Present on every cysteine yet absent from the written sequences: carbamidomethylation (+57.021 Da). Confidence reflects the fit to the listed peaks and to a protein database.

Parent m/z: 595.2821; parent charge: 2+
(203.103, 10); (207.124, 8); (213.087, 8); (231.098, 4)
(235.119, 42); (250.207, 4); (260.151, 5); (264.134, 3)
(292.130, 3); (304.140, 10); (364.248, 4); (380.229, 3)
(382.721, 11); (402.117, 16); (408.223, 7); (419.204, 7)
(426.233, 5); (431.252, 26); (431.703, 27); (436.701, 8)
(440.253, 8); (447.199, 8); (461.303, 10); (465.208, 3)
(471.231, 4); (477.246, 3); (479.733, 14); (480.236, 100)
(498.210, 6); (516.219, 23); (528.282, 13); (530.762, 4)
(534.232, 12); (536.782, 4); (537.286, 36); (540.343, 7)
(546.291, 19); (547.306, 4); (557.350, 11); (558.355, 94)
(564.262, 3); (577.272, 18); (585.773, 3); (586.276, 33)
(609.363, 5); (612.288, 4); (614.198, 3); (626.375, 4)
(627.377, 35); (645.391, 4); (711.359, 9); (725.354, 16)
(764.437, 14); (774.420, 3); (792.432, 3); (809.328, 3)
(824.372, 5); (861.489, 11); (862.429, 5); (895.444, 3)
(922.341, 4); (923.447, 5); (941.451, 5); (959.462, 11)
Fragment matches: {"y2": 250.207, "y4": 364.248, "y5": 461.303, "y6": 558.355, "y7": 725.354, "y9": 959.462, "y9^2+": 480.236, "y10^2+": 530.762, "b2": 231.098, "b4": 465.208, "y7-98": 627.377, "y8-98": 764.437, "y8-98^2+": 382.721, "y9-98": 861.489, "y9-98^2+": 431.252, "b2-18": 213.087, "b4-18": 447.199, "b5-98": 534.232, "b5-18": 614.198, "b9-18": 922.341, "b10-98": 941.451, "b10-98^2+": 471.231, "a2": 203.103, "precursor-98^2+": 546.291, "precursor-18^2+": 586.276, "internal PH-28": 207.124, "internal PH": 235.119, "internal PHS[Phospho]": 402.117, "internal PPGGV": 408.223}
Rank 1: ETPHS[Phospho]PPGGVK[Label:2H(4)] [0.99]
Monoisotopic mass: 1188.5478 Da
Error: +1.5 ppm
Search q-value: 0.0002
Measured neutral mass: 1188.550 Da
Order not fixed by the main ion series: P3-H4, V10-K11

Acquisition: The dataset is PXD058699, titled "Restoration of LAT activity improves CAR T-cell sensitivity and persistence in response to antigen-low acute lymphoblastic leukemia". The specimen is from Homo sapiens. The sample: strain: Jurkat (CD22BBz CAR clone) co-incubated with NALM6; material: cells; time: 15 min co-incubation; extract: phosphopeptides (TiO2 and Fe-NTA enrichment); fraction: high pH fraction 5. The proteins underwent trypsin digestion. Spectra from Q Exactive HF-X, fragmentation method HCD.